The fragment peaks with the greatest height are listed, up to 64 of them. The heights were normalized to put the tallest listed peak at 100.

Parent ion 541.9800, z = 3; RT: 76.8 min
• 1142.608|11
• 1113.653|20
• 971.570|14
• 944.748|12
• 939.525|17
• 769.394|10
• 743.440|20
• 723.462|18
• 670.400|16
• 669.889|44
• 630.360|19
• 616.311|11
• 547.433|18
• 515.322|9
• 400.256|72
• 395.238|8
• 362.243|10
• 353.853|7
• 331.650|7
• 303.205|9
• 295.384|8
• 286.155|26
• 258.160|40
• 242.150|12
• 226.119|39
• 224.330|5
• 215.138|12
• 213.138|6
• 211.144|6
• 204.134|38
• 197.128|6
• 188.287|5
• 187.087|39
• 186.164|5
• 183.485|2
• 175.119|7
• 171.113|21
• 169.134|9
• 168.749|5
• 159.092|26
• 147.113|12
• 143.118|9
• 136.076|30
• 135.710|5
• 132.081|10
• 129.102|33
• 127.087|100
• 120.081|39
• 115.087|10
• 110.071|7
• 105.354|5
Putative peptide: VWPQKDFPLLPVGK
How sure: firm
Molecular formula: C80H122N18O18; Precursor error: -0.2 ppm; Explained intensity: 43%; Stretches of unproven order: V1-W2, P3-Q4, K5-F7, P8-L10
Peaks accounted for:
400.26: y4
669.89: y12 2+
258.16: a2
120.08: Imm-F
204.13: y2
129.10: y1-H2O
159.09: Imm-W
286.16: b2
1113.65: y10
723.46: y7
147.11: y1
616.31: PQKDF internal
362.24: y7 2+
303.21: y3

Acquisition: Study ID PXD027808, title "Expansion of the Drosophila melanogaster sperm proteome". Sampled organism(s): Drosophila melanogaster. Proteomic analysis of sperm isolated from seminal vesicles of Drosophila melanogaster males to expand the sperm proteome. Sperm came from 7-day-old virgin and mated males, about 300 males pooled per replicate, with two biological replicates per condition planned. Recorded for this sample: strain: w1118; material: sperm from seminal vesicles; time: 7 days old; medium: cornmeal medium. Digestion enzyme: trypsin. The experiment used Q Exactive as its mass spectrometer.